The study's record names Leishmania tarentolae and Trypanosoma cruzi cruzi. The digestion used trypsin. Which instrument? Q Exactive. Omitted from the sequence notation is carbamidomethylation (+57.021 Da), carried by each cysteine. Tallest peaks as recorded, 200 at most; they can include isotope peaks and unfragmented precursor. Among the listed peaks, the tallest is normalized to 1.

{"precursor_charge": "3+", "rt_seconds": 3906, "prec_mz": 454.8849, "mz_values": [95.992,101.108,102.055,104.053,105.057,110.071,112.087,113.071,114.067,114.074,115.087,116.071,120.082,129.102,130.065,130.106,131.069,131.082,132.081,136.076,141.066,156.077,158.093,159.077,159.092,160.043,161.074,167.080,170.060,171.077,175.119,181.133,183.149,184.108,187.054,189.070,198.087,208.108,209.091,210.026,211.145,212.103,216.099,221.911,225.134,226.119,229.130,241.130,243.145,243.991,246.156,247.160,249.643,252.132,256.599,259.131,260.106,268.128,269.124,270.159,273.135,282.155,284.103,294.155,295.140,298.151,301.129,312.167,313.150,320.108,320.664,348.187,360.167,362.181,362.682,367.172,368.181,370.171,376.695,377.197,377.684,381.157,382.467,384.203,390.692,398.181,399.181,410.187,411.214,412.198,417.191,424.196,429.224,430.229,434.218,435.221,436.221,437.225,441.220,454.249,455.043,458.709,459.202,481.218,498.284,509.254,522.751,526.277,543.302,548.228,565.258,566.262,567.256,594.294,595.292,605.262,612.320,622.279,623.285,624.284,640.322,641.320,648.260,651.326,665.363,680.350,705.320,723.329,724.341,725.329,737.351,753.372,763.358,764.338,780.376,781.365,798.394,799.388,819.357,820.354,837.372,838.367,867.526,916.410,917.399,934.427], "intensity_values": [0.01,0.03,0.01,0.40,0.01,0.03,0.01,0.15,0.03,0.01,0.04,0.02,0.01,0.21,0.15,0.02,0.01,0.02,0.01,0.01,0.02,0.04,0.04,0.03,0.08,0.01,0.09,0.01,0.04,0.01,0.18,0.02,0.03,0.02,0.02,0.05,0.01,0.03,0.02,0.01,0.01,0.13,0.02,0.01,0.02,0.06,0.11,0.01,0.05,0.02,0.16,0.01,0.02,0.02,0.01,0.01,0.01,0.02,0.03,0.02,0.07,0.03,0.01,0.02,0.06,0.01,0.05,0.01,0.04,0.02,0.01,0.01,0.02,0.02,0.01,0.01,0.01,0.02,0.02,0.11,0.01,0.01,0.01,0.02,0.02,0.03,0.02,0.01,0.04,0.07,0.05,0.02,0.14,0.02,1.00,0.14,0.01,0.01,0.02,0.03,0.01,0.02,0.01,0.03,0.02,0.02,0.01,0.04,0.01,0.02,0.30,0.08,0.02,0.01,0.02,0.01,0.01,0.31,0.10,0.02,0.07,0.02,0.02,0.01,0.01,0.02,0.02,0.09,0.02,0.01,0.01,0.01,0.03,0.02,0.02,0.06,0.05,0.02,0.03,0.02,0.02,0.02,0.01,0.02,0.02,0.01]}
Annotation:
mz,ion
175.119,y1
246.156,y2
377.197,y3
434.218,y4
565.258,y5
622.279,y6
723.329,y7
837.372,y8
934.427,y9
243.145,b2
429.224,b3
526.277,b4
640.322,b5
320.664,b5 2+
798.394,b7
158.093,y1-NH3
229.130,y2-NH3
360.167,y3-NH3
417.191,y4-NH3
548.228,y5-NH3
705.320,y7-H2O
819.357,y8-H2O
410.187,y8-H2O 2+
916.410,y9-H2O
917.399,y9-NH3
458.709,y9-H2O 2+
459.202,y9-NH3 2+
225.134,b2-H2O
226.119,b2-NH3
113.071,b2-H2O 2+
411.214,b3-H2O
412.198,b3-NH3
509.254,b4-NH3
362.181,b6-H2O 2+
780.376,b7-H2O
781.365,b7-NH3
390.692,b7-H2O 2+
101.108,a1
498.284,a4
131.082,int TG-CO
141.066,int TG-H2O
159.077,int TG
161.074,int GM-CO
184.108,int PN-CO
189.070,int GM
198.087,int NT-H2O
212.103,int PN
216.099,int NT
260.106,int GMA
273.135,int NW-CO
295.140,int PNT-H2O
301.129,int NW
313.150,int PNT
320.108,int MGM
370.171,int PNTG
398.181,int NWP
104.053,imm M
112.087,imm R-NH3
159.092,imm W
105.057,imm M 13C
247.160,y2 13C
362.682,b6-H2O 2+ 13C
430.229,b3 13C
435.221,y4 13C
436.221,y4 13C2
566.262,y5 13C
623.285,y6 13C
624.284,y6 13C2
641.320,b5 13C
820.354,y8-H2O 13C
Suggested sequence: KNWPNTGMGMAR [99%]
PTMs: none; Explained intensity: 76%; Bond coverage: 10 of 11; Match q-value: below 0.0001; Protein match: Large ribosomal subunit protein uL4m (LtaPh_1112600, A0A640KBE3); Precursor neutral mass: 1361.633 Da; Residues the ladder does not order: K1-N2